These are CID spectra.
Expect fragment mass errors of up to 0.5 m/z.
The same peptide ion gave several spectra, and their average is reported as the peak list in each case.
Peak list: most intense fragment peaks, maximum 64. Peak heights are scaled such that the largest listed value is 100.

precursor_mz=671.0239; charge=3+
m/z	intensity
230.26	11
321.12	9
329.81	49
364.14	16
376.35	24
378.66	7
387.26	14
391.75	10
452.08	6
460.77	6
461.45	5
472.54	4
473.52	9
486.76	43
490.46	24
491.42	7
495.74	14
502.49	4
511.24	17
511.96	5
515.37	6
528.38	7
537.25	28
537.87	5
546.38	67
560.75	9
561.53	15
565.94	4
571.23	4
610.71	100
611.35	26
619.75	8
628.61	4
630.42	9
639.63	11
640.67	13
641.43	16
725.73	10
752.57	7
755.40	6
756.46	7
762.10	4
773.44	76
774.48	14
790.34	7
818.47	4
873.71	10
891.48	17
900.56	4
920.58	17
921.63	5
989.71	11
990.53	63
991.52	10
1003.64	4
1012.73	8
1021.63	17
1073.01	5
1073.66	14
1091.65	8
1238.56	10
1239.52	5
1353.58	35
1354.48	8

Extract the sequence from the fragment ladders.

The precursor appears at m/z 671.0239 with charge 3+; its neutral mass is 2010.050 Da.

The y ions, taken from the C-terminus, build up from water plus a proton (19.018):
y1 376.35: +357.33 = K(+229.16)
y2 490.46: +114.11 = N
y? 773.44: +282.98 = possibly P + W (order not shown)
y? 920.58: +147.14 = F
y? 1021.63: +101.05 = T
From the end of the y ladder to the whole peptide (MH+): 989.43 = an unread stretch

b series | from N-terminus | start H+ (1.007):
b? 515.37: +514.36 = possibly E + R, or V + W, after taking off the terminal +229.16 (order not shown)
b? 630.42: +115.05 = D
b? 790.34: +159.92 = possibly C + G (order not shown)
b? 891.48: +101.14 = T
b? 990.53: +99.05 = V
b? 1091.65: +101.12 = T
b? 1238.56: +146.91 = F
b? 1353.58: +115.02 = D

Given the precursor mass, the b ion at 1353.58 and the y ion at 490.46 break bonds that are 168.02 apart: possibly A + P (order not shown)

These steps get as far as [514.36]D[159.92]TVTFD[168.02]NK[TMT6plex], leaving the gaps open.

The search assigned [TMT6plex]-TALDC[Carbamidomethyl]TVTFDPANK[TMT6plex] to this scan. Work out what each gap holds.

[TMT6plex]-TAL weighs 514.332, for the gap of 514.36.
C[Carbamidomethyl] weighs 160.031, for the gap of 159.92.
PA weighs 168.090, for the gap of 168.02.
Calculated mass 2010.050 Da; observed 2010.050 Da.

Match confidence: near certain
What each peak is: 329.81 y4 2+; 376.35 y1; 387.26 y5 2+; 460.77 y6 2+; 486.76 b7-H2O 2+; 490.46 y2; 491.42 y2 iso1; 495.74 b7 2+; 502.49 y7-H2O 2+; 511.24 y7 2+; 515.37 b3; 537.25 b8-H2O 2+; 546.38 b8 2+; 560.75 y8 2+; 630.42 b4; 641.43 y4-NH3; 725.73 b11 2+; 752.57 b12-H2O 2+; 755.40 y5-H2O; 756.46 y5-NH3; 773.44 y5; 774.48 y5 iso1; 790.34 b5; 818.47 b13 2+; 891.48 b6; 920.58 y6; 921.63 y6 iso1; 990.53 b7; 991.52 b7 iso1; 1003.64 y7-H2O; 1021.63 y7; 1073.66 b8-H2O; 1091.65 b8; 1238.56 b9; 1239.52 b9 iso1; 1353.58 b10; 1354.48 b10 iso1